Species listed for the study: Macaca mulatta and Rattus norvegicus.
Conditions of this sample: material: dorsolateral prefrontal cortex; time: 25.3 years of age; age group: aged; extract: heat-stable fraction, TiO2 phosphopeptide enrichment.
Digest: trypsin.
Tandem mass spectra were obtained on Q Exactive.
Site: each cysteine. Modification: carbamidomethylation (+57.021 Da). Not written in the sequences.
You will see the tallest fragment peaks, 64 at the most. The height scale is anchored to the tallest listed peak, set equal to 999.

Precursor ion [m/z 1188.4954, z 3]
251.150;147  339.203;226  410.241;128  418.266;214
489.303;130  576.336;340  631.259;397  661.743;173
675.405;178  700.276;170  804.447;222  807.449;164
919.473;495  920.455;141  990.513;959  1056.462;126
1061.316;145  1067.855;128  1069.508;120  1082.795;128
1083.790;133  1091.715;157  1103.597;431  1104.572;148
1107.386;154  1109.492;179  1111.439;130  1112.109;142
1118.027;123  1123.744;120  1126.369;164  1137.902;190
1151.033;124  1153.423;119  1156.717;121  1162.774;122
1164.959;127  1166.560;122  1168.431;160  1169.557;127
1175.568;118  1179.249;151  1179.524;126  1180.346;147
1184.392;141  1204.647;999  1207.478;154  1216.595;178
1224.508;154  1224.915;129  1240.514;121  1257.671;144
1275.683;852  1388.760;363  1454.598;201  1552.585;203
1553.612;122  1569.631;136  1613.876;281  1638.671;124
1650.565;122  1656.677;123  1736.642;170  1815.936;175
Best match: HLS[Phospho]NVS[Phospho]S[Phospho]TGS[Phospho]IDMVDSPQLATLADEVSASLAK (40%) / HLS[Phospho]NVS[Phospho]ST[Phospho]GS[Phospho]IDMVDSPQLATLADEVSASLAK (20%) / HLS[Phospho]NVS[Phospho]S[Phospho]T[Phospho]GSIDMVDSPQLATLADEVSASLAK (15%) / HLS[Phospho]NVSS[Phospho]T[Phospho]GS[Phospho]IDMVDSPQLATLADEVSASLAK (10%)
These differ only in where the modification sits.
Peak assignments under the best match: {"1204.647": "y12", "990.513": "y10", "1275.683": "y13", "919.473": "y9", "1103.597": "y11", "631.259": "b5", "1388.760": "y14", "576.336": "y6", "1613.876": "y16", "339.203": "PQL internal", "804.447": "y8", "418.266": "y4", "675.405": "y7", "1815.936": "y18", "700.276": "b6-98", "807.449": "y16^2", "251.150": "b2", "1257.671": "y13-18", "489.303": "y5", "410.241": "PQLA internal", "1650.565": "b14-98"}